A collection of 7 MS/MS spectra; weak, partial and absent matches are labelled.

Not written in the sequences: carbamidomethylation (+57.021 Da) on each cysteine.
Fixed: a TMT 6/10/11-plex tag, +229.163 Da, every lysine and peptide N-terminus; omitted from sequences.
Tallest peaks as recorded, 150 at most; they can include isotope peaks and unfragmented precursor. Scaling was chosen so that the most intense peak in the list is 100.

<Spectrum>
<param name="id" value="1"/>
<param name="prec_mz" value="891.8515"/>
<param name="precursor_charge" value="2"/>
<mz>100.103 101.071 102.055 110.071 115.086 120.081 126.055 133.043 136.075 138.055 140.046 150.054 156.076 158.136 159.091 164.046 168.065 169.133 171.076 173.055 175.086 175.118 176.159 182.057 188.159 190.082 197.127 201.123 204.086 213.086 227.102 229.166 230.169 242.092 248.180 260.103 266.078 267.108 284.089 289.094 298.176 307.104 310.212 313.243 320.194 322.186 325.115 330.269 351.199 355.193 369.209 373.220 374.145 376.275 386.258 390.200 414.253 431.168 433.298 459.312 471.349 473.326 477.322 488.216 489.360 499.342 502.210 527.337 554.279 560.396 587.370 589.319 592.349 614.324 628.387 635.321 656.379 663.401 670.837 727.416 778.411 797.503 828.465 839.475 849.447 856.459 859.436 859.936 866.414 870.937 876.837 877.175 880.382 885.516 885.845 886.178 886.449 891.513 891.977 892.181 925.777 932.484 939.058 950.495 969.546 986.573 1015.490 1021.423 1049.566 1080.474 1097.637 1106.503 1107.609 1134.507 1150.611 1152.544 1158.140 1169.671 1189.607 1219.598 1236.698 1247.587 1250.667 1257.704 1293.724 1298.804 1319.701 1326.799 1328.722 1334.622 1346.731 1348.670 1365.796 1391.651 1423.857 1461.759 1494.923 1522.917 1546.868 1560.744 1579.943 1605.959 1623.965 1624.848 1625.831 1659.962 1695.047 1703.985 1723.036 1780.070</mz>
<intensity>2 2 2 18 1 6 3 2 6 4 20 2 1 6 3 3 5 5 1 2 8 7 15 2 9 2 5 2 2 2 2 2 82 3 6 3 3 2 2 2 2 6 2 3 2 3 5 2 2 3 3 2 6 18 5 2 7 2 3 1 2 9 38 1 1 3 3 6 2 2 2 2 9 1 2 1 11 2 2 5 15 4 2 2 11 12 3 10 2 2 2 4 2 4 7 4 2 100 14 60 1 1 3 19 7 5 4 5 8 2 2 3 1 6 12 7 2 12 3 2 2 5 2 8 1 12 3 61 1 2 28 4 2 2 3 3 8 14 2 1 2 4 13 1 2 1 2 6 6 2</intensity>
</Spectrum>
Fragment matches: no assignments
Possible sequences: no confident match

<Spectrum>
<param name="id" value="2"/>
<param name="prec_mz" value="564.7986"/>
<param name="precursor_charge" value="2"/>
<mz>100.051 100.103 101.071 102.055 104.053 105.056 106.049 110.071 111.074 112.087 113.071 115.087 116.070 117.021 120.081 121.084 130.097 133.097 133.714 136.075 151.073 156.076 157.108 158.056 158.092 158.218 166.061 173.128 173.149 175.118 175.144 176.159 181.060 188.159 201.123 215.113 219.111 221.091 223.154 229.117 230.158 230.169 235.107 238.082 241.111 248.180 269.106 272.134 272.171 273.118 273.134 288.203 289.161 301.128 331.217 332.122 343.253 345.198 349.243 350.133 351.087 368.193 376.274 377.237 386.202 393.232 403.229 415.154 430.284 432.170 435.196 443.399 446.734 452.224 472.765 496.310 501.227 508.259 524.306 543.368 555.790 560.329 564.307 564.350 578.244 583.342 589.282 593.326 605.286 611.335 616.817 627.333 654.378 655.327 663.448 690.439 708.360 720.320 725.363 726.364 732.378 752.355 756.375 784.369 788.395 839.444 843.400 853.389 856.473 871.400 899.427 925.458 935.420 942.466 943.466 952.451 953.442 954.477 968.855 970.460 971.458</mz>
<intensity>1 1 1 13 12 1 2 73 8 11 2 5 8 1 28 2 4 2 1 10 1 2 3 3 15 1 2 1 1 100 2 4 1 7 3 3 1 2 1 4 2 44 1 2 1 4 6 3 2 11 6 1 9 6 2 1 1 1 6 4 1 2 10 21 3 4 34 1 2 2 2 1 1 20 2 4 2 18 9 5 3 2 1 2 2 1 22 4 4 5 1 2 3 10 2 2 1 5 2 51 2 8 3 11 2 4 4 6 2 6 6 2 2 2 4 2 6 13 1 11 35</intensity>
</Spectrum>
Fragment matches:
175.12,y(1) +R
403.23,y(3) +ID
605.29,y(5) +SD
752.36,y(6) +F
377.24,b(1) +F
524.31,b(2) +F
611.34,b(3) +S
726.36,b(4) +D
839.44,b(5) +I
954.48,b(6) +D
157.11,y(1)-H2O
158.09,y(1)-NH3
272.13,y(2)-H2O
273.12,y(2)-NH3
386.20,y(3)-NH3
501.23,y(4)-NH3
593.33,b(3)-H2O
708.36,b(4)-H2O
349.24,a(1)
496.31,a(2)
583.34,a(3)
555.79,prec-H2O^2
332.12,FSD-H2O internal
350.13,FSD internal
112.09,Imm-R-NH3
120.08,Imm-F
230.17,intact tag
121.08,Imm-F iso1
Possible sequences:
* FFSDIDR | 80%
* something else | 20%

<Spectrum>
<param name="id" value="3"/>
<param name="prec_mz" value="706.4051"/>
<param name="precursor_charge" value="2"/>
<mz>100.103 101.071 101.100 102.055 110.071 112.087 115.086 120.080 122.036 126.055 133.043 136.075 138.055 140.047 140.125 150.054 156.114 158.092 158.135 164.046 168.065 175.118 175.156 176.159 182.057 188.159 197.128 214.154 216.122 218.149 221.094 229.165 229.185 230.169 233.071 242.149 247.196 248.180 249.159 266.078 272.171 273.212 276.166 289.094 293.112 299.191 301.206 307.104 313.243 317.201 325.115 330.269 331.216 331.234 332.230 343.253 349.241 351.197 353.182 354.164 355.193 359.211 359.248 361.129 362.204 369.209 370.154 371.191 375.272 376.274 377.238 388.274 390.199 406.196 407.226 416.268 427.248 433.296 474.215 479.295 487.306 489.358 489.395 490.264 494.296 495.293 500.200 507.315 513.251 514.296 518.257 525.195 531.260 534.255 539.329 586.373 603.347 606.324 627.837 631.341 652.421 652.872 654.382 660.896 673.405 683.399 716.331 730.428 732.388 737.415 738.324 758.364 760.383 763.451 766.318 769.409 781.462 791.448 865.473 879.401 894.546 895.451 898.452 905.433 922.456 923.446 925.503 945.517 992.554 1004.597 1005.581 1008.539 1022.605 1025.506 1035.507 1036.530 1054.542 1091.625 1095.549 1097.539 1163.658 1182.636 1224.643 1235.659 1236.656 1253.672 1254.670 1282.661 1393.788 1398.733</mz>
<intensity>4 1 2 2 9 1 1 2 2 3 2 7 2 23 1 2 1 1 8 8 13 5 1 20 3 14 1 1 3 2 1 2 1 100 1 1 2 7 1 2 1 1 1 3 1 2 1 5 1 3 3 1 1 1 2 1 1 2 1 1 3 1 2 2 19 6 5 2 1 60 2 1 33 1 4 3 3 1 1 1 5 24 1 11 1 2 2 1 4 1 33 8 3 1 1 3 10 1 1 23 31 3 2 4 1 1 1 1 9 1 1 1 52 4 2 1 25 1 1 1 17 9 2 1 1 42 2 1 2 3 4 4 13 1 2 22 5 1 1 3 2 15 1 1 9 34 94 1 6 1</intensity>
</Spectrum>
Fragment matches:
376.27,y(1) +K
652.42,y(3) +LY
781.46,y(4) +E
894.55,y(5) +I
1022.61,y(6) +Q
390.20,b(1) +C
518.26,b(2) +Q
631.34,b(3) +I
760.38,b(4) +E
1036.53,b(6) +LY
359.25,y(1)-NH3
763.45,y(4)-H2O
1004.60,y(6)-H2O
1005.58,y(6)-NH3
362.20,a(1)
490.26,a(2)
603.35,a(3)
732.39,a(4)
1008.54,a(6)
353.18,QIE-H2O internal
371.19,QIE internal
406.20,ELY internal
101.07,Imm-Q
102.06,Imm-E
133.04,Imm-C(cam)
136.08,Imm-Y
230.17,intact tag
Possible sequences:
* CQIELYK | 25%
* something else | 75%

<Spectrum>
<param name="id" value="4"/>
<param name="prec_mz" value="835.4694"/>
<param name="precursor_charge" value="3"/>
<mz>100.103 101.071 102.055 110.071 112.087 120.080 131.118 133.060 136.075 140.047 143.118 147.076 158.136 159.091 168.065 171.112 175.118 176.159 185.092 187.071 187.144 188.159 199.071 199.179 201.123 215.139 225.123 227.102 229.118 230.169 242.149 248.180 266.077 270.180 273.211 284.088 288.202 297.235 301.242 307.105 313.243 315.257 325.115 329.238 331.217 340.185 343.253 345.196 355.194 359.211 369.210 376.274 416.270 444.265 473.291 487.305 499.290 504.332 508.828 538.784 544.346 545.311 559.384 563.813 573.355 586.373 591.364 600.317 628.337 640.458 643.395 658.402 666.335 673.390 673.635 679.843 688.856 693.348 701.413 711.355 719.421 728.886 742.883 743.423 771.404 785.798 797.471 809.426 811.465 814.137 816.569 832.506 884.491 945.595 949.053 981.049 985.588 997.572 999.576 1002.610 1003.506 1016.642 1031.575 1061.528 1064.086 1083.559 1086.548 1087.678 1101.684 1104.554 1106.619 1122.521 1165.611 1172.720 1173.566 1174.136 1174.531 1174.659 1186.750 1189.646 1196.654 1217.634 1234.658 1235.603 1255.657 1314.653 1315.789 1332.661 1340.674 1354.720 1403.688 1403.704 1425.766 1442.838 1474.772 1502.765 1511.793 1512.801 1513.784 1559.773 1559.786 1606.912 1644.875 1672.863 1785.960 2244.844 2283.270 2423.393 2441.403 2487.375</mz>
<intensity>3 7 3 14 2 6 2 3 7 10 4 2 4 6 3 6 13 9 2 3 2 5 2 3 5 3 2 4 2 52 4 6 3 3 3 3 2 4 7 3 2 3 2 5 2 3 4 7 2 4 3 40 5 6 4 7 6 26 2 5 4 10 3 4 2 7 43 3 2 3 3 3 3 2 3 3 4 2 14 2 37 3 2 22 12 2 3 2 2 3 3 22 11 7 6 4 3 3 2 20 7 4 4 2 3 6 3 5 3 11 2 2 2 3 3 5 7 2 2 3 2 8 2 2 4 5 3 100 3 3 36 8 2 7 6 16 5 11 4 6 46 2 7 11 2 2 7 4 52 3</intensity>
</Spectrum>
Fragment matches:
376.27,y(1) +K
504.33,y(2) +Q
591.36,y(3) +S
719.42,y(4) +Q
832.51,y(5) +I
945.60,y(6) +L
1002.61,y(7) +G
1101.68,y(8) +V
1172.72,y(9) +A
359.21,b(1) +E
743.42,b(4) +RLD
1003.51,b(6) +ME
1104.55,b(7) +T
1217.63,b(8) +L
1332.66,b(9) +D
1403.70,b(10) +A
1502.77,b(11) +V
1559.79,b(12) +G
1672.86,b(13) +L
1785.96,b(14) +I
487.31,y(2)-NH3
573.36,y(3)-H2O
701.41,y(4)-H2O
985.59,y(7)-NH3
1086.55,b(7)-H2O
600.32,b(8)-H2O^2
1314.65,b(9)-H2O
693.35,b(10)-H2O^2
742.88,b(11)-H2O^2
331.22,a(1)
1189.65,a(8)
1474.77,a(11)
1644.88,a(13)
143.12,AV-CO internal
171.11,AV internal
187.07,DA internal
187.14,TL-CO internal
201.12,LD-CO internal
215.14,TL internal
229.12,LD internal
242.15,IQ internal
270.18,VGL internal
101.07,Imm-Q
102.06,Imm-E
112.09,Imm-R-NH3
230.17,intact tag
Possible sequences:
* ERLDMETLDAVGLIQSQK | 90%

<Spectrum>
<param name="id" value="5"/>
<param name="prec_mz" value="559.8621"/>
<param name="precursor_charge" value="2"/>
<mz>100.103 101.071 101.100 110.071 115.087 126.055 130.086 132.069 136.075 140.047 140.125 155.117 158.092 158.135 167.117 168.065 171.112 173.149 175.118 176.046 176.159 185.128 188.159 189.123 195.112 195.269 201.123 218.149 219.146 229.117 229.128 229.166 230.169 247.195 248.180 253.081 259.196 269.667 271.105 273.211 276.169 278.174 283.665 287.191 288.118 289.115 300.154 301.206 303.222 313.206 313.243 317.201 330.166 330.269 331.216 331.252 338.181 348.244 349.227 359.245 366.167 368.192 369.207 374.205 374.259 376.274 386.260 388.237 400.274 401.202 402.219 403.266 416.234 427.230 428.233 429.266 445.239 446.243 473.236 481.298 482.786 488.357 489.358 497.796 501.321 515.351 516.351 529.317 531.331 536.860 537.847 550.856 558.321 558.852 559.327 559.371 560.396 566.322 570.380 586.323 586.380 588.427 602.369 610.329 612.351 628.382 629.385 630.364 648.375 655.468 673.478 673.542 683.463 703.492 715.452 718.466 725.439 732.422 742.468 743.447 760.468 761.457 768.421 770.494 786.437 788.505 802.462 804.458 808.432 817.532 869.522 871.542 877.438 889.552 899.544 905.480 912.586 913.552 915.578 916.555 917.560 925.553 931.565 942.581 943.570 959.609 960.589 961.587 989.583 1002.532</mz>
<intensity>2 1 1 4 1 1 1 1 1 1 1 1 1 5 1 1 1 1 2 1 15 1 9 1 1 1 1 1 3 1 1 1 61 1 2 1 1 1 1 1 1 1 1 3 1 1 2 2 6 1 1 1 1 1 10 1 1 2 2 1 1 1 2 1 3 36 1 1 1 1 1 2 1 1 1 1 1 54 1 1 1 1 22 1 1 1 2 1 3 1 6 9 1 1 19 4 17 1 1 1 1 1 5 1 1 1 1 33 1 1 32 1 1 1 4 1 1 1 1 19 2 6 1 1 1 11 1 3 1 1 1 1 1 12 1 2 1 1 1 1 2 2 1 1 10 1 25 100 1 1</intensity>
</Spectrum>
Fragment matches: no assignments
Possible sequences: unknown

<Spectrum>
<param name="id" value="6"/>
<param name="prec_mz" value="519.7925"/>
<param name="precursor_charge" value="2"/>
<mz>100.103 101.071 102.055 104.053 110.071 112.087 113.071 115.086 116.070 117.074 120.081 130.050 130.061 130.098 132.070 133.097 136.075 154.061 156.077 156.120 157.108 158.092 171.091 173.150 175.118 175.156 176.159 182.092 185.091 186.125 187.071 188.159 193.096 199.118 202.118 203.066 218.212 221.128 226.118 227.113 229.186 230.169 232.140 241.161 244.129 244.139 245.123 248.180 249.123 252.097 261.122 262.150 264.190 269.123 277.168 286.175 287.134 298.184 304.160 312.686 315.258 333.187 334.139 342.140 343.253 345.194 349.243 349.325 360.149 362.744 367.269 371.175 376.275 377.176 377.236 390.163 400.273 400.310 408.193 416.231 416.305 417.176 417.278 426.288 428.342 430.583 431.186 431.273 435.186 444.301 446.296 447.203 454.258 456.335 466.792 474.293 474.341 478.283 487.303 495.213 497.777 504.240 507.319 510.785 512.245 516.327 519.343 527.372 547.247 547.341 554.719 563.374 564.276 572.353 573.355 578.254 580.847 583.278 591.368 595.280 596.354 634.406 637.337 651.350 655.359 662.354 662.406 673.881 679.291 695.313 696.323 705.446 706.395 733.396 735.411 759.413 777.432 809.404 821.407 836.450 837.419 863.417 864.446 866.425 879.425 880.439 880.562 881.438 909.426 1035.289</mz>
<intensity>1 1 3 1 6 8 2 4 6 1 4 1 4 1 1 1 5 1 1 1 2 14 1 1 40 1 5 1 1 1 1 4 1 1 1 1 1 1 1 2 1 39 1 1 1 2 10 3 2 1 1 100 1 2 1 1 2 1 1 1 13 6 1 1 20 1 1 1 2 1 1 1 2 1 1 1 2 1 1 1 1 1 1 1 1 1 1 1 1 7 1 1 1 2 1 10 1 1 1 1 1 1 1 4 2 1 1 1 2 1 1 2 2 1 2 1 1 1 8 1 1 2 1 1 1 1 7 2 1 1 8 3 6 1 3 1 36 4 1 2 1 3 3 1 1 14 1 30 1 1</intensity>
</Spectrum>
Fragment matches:
175.12,y(1) +R
262.15,y(2) +S
377.18,y(3) +D
595.28,y(5) +FA
696.32,y(6) +T
343.25,b(1) +L
444.30,b(2) +T
591.37,b(3) +F
662.41,b(4) +A
777.43,b(5) +D
157.11,y(1)-H2O
158.09,y(1)-NH3
244.14,y(2)-H2O
245.12,y(2)-NH3
360.15,y(3)-NH3
431.19,y(4)-NH3
578.25,y(5)-NH3
426.29,b(2)-H2O
573.36,b(3)-H2O
315.26,a(1)
416.31,a(2)
563.37,a(3)
634.41,a(4)
510.79,prec-H2O^2
187.07,AD internal
203.07,DS internal
221.13,TF-CO internal
249.12,TF internal
334.14,FAD internal
435.19,TFAD internal
112.09,Imm-R-NH3
120.08,Imm-F
230.17,intact tag
Possible sequences:
* LTFADSR | 85%
* something else | 15%

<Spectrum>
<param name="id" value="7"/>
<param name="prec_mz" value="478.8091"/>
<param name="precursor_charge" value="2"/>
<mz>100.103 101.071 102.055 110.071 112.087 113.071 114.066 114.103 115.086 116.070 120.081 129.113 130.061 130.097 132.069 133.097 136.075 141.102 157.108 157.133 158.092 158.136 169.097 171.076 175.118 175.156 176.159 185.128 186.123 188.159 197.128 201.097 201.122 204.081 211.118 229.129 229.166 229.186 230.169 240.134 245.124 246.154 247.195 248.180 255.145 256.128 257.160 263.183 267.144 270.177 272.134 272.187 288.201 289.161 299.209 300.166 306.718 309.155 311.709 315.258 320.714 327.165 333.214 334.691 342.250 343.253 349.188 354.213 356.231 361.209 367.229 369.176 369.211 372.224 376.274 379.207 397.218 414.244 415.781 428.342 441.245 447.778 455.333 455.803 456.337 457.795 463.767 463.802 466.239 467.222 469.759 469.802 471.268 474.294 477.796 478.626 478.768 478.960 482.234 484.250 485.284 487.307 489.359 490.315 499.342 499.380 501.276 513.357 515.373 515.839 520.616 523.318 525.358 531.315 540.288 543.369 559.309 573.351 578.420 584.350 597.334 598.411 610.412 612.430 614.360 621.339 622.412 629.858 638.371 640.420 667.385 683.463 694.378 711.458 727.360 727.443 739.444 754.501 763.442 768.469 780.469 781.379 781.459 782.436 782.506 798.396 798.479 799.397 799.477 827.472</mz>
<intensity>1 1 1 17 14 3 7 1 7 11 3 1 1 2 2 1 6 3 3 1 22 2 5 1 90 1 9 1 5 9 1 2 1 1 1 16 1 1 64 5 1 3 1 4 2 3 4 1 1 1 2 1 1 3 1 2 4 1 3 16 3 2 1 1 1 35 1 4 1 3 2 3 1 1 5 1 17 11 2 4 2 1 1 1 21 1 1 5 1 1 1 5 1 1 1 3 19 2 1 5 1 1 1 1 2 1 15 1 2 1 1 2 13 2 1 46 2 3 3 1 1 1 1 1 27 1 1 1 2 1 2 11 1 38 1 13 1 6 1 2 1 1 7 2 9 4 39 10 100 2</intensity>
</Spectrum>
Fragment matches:
175.12,y(1) +R
246.15,y(2) +A
414.24,y(4) +PA
501.28,y(5) +S
614.36,y(6) +I
343.25,b(1) +L
456.34,b(2) +I
543.37,b(3) +S
640.42,b(4) +P
711.46,b(5) +A
157.11,y(1)-H2O
158.09,y(1)-NH3
229.13,y(2)-NH3
300.17,y(3)-NH3
397.22,y(4)-NH3
484.25,y(5)-NH3
597.33,y(6)-NH3
525.36,b(3)-H2O
622.41,b(4)-H2O
315.26,a(1)
428.34,a(2)
515.37,a(3)
612.43,a(4)
683.46,a(5)
469.80,prec-H2O^2
141.10,PA-CO internal
169.10,PA internal
201.12,IS internal
240.13,PAA internal
256.13,SPA internal
327.17,SPAA internal
369.21,ISPA internal
112.09,Imm-R-NH3
129.11,Imm-R
230.17,intact tag
Possible sequences:
* LISPAAR | 90%

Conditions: Sample source (organism): Nematostella vectensis. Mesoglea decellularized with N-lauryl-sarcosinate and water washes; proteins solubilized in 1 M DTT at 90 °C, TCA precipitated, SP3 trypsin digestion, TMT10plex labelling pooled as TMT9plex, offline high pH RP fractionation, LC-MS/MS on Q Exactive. Protein cleavage by trypsin. Spectrometer: Q Exactive.